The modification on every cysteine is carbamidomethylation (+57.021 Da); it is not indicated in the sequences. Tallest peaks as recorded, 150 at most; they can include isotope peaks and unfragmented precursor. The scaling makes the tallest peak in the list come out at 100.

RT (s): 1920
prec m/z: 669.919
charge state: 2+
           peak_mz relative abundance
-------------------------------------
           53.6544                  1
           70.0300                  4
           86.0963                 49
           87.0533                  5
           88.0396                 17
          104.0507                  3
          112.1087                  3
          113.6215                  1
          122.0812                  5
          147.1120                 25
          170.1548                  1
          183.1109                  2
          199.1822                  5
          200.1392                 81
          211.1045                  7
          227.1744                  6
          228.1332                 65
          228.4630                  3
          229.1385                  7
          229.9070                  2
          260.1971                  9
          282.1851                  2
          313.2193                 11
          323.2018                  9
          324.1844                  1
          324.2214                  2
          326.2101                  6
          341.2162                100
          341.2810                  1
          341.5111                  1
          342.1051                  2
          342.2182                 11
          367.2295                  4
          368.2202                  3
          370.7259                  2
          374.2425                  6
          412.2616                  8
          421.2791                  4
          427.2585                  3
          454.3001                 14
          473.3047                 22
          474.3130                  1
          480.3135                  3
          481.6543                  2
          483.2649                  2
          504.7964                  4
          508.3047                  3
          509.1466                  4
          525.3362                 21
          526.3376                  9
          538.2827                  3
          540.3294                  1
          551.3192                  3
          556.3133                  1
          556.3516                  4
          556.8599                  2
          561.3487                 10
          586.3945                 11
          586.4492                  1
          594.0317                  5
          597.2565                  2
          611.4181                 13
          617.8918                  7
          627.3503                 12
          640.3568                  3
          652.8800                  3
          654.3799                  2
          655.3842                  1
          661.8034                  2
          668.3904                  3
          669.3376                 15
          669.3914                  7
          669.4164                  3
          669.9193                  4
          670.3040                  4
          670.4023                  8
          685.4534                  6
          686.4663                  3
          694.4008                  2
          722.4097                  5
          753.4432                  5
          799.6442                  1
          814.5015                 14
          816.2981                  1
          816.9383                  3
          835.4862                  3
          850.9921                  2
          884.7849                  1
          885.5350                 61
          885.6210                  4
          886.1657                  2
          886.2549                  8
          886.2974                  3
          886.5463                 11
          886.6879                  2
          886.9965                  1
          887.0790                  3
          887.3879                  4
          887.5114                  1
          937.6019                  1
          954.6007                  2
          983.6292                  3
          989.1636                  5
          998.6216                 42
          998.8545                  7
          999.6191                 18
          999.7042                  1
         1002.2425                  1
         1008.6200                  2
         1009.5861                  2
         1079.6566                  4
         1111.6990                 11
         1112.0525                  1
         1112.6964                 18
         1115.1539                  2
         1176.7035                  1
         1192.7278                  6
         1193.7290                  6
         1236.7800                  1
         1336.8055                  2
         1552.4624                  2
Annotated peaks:
| m/z | ion |
|---|---|
| 147.11 | y1 +K |
| 260.20 | y2 +I |
| 473.30 | y4 +NV |
| 586.39 | y5 +I |
| 685.45 | y6 +V |
| 814.50 | y7 +E |
| 885.54 | y8 +A |
| 998.62 | y9 +L |
| 1111.70 | y10 +L |
| 556.35 | y10(2+) |
| 228.13 | b2 +NL |
| 341.22 | b3 +L |
| 454.30 | b4 +L |
| 525.34 | b5 +A |
| 654.38 | b6 +E |
| 753.44 | b7 +V |
| 1079.66 | b10 +INV |
| 1192.73 | b11 +I |
| 211.10 | b2-NH3 |
| 323.20 | b3-H2O |
| 324.18 | b3-NH3 |
| 508.30 | b5-NH3 |
| 87.05 | a1 |
| 200.14 | a2 |
| 313.22 | a3 |
| 669.92 | precursor(2+) |
| 227.17 | int(LL) |
| 86.10 | imm L/I |
| 229.14 | b2+i |
| 526.34 | b5+i |
| 655.38 | b6+i |
| 999.62 | y9+i |
| 1193.73 | b11+i |
Sequences that fit:
1. NLLLAEVINVIK: 0.99
Mods: none
Calculated monoisotopic mass: 1337.8282 Da
Matched intensity: 65%
Backbone bonds with an ion: 9 of 11
Protein match: 4-aminobutyrate aminotransferase, mitochondrial (ABAT, A0A5F5PIM6)
Residues: 389-400
Protein's organism: Equus caballus

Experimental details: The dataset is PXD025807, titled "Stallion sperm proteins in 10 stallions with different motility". Source species: Equus caballus. Experimental condition: material: spermatozoa; method: reversed-phase UHPLC, positive ESI, Q-TOF, auto MS/MS, label-free. The proteins were cleaved with trypsin. Fragmentation by CID.